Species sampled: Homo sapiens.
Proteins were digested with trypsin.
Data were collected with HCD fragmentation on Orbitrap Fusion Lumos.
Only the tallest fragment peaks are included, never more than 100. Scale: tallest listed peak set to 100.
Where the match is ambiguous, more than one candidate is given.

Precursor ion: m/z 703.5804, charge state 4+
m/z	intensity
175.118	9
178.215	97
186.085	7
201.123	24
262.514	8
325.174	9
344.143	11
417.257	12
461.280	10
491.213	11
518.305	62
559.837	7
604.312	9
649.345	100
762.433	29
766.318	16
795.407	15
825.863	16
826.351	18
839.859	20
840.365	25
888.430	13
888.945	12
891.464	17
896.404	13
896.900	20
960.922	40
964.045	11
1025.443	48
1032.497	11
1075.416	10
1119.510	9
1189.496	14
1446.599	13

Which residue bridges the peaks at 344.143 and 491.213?
Observed difference: 147.070. Matching residue: phenylalanine (F). Residue mass: 147.068.

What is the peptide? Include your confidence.
DIDFLKEEEHDC[Carbamidomethyl]FLEEIMTK[GG]R
Certainty: 99%
Other candidates: n/a

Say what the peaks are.
175.118 (y1); 201.123 (a2); 325.174 (y4(2+)); 344.143 (b3); 417.257 (y2); 491.213 (b4); 518.305 (y3); 649.345 (y4); 762.433 (y5); 766.318 (b12(2+)); 839.859 (b13(2+)); 840.365 (b13(2+) 13C); 891.464 (y6); 896.404 (b14(2+)); 896.900 (b14(2+) 13C); 960.922 (b15(2+)); 1025.443 (b16(2+)); 1119.510 (b9); 1189.496 (b19-NH3(2+))

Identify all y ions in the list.
y1, y2, y3, y4, y5 and y6.